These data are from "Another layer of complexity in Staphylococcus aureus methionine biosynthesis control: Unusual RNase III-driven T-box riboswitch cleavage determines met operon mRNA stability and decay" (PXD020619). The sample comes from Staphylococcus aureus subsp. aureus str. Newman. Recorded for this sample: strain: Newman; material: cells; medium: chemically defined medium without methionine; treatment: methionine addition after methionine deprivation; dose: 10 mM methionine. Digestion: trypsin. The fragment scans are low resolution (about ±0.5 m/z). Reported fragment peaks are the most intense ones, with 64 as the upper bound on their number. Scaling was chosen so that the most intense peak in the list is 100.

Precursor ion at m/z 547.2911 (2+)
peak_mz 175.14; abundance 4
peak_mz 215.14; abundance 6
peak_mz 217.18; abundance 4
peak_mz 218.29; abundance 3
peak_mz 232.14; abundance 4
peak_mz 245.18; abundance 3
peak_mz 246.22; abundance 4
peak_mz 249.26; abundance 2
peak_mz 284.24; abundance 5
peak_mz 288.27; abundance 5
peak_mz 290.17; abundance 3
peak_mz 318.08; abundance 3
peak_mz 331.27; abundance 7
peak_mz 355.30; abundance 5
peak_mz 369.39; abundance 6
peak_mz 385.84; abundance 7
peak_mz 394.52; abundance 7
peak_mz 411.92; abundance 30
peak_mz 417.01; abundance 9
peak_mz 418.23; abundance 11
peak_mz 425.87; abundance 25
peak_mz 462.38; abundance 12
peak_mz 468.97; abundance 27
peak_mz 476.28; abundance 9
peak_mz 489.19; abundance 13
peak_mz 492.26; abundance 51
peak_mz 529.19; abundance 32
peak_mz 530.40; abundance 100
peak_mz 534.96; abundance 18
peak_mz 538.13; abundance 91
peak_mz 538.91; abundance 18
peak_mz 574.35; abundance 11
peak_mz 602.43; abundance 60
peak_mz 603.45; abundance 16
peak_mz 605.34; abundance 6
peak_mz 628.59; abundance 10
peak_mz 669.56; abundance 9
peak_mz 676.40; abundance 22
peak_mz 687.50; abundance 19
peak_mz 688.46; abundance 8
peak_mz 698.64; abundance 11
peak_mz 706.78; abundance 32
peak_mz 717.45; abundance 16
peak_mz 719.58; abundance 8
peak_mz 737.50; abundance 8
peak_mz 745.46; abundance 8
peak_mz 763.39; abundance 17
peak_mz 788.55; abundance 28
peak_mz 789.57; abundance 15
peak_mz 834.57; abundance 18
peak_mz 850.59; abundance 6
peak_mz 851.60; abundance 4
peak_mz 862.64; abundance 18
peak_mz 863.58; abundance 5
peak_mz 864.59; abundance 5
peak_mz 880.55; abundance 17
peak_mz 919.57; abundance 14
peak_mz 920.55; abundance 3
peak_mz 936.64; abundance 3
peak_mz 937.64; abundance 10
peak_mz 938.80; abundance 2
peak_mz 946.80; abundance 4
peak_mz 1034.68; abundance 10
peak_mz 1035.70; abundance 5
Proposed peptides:
1. [Carbamidomethyl]-RYDLASVGR | medium, 70%
Observed mass: 1092.568 Da
Ions assigned:
peak_mz 175.14; abundance 4; ann y1
peak_mz 215.14; abundance 6; ann y2-NH3
peak_mz 217.18; abundance 4; ann ?
peak_mz 218.29; abundance 3; ann ?
peak_mz 232.14; abundance 4; ann y2
peak_mz 245.18; abundance 3; ann y5++
peak_mz 246.22; abundance 4; ann ?
peak_mz 249.26; abundance 2; ann ?
peak_mz 284.24; abundance 5; ann ?
peak_mz 288.27; abundance 5; ann ?
peak_mz 290.17; abundance 3; ann ?
peak_mz 318.08; abundance 3; ann ?
peak_mz 331.27; abundance 7; ann y3
peak_mz 355.30; abundance 5; ann ?
peak_mz 369.39; abundance 6; ann ?
peak_mz 385.84; abundance 7; ann ?
peak_mz 394.52; abundance 7; ann ?
peak_mz 411.92; abundance 30; ann ?
peak_mz 417.01; abundance 9; ann ?
peak_mz 418.23; abundance 11; ann y4
peak_mz 425.87; abundance 25; ann ?
peak_mz 462.38; abundance 12; ann ?
peak_mz 468.97; abundance 27; ann ?
peak_mz 476.28; abundance 9; ann ?
peak_mz 489.19; abundance 13; ann y5
peak_mz 492.26; abundance 51; ann b3
peak_mz 529.19; abundance 32; ann ?
peak_mz 530.40; abundance 100; ann ?
peak_mz 534.96; abundance 18; ann ?
peak_mz 538.13; abundance 91; ann p-H2O++
peak_mz 538.91; abundance 18; ann ?
peak_mz 574.35; abundance 11; ann ?
peak_mz 602.43; abundance 60; ann y6
peak_mz 603.45; abundance 16; ann y6 iso1
peak_mz 605.34; abundance 6; ann b4
peak_mz 628.59; abundance 10; ann ?
peak_mz 669.56; abundance 9; ann ?
peak_mz 676.40; abundance 22; ann b5
peak_mz 687.50; abundance 19; ann ?
peak_mz 688.46; abundance 8; ann ?
peak_mz 698.64; abundance 11; ann ?
peak_mz 706.78; abundance 32; ann ?
peak_mz 717.45; abundance 16; ann y7
peak_mz 719.58; abundance 8; ann ?
peak_mz 737.50; abundance 8; ann ?
peak_mz 745.46; abundance 8; ann b6-H2O
peak_mz 763.39; abundance 17; ann b6
peak_mz 788.55; abundance 28; ann ?
peak_mz 789.57; abundance 15; ann ?
peak_mz 834.57; abundance 18; ann ?
peak_mz 850.59; abundance 6; ann ?
peak_mz 851.60; abundance 4; ann ?
peak_mz 862.64; abundance 18; ann ?
peak_mz 863.58; abundance 5; ann ?
peak_mz 864.59; abundance 5; ann ?
peak_mz 880.55; abundance 17; ann y8
peak_mz 919.57; abundance 14; ann b8
peak_mz 920.55; abundance 3; ann b8 iso1
peak_mz 936.64; abundance 3; ann ?
peak_mz 937.64; abundance 10; ann ?
peak_mz 938.80; abundance 2; ann ?
peak_mz 946.80; abundance 4; ann ?
peak_mz 1034.68; abundance 10; ann ?
peak_mz 1035.70; abundance 5; ann ?